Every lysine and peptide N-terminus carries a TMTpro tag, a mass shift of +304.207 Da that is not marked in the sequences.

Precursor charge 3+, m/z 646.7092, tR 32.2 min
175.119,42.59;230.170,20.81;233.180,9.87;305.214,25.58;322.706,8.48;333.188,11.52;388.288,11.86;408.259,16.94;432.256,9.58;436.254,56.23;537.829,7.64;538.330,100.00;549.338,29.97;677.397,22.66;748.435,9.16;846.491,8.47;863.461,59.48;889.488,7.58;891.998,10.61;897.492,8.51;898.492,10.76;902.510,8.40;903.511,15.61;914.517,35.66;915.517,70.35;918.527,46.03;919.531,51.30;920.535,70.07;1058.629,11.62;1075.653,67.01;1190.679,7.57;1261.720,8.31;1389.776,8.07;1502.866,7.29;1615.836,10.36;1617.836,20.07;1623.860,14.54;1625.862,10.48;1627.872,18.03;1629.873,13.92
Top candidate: MLQADPNKVSAR
Match probability: 0.99
Competing matches: none
Molecular formula: C71[13C]14H146N20[15N]4O24S; Bonds covered: 8 of 11; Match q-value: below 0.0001; Protein match: RNA-splicing ligase RtcB homolog (RTCB, Q9Y3I0); Position in protein: 199-210; Protein's organism: Homo sapiens; Precursor neutral mass: 1937.106 Da; Residues whose order the peaks leave open: P6-K8, S10-A11
Ion assignments: 538.33 is y7++; 1075.65 is y7; 863.46 is b5; 436.25 is b1; 175.12 is y1; 549.34 is b2; 305.21 is tag ion; 677.40 is b3; 408.26 is a1; 1058.63 is y7-NH3; 333.19 is y3; 432.26 is y4; 748.44 is b4; 1261.72 is y9; 1389.78 is y10; 1190.68 is y8; 1502.87 is y11

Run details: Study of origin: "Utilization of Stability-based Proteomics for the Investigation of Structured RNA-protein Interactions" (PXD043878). The sample was sourced from Homo sapiens. The protease used was trypsin. Fragment spectra were generated by HCD and measured on Orbitrap Exploris 480.